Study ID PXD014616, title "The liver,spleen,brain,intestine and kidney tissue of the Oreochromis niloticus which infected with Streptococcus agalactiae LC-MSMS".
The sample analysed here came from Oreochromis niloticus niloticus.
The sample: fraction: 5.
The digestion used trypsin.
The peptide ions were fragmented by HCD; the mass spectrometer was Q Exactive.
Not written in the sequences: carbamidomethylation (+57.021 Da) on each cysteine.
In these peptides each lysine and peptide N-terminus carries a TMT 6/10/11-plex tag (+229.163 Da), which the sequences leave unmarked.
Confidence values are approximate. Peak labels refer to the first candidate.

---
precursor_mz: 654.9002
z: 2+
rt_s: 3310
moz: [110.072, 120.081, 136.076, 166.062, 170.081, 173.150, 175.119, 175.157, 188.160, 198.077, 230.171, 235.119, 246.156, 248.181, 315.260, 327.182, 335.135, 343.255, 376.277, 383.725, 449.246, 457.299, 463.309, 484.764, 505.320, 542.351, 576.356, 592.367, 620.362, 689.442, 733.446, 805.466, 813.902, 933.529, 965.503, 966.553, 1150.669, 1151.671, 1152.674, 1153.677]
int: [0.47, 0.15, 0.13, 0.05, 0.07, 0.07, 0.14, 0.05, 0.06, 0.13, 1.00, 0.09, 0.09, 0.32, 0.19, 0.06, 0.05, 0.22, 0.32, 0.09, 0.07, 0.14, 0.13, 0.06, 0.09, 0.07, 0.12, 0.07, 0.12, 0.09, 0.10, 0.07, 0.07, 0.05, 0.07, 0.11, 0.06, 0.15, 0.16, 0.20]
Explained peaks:
y1 +K	376.277
y2 +E	505.320
y3 +A	576.356
y4 +L	689.442
y6 +NY	966.553
b1 +L	343.255
b2 +N	457.299
b3 +Y	620.362
b4 +L	733.446
b6 +AE	933.529
a1	315.260
a3	592.367
imm(Y)	136.076
whole tag	230.171
Candidates:
1) LNYLAEK (confidence 0.60)
2) LNYIAEK (confidence 0.40)
I/L variants: identical fragment masses.
Precursor neutral mass: 1307.786 Da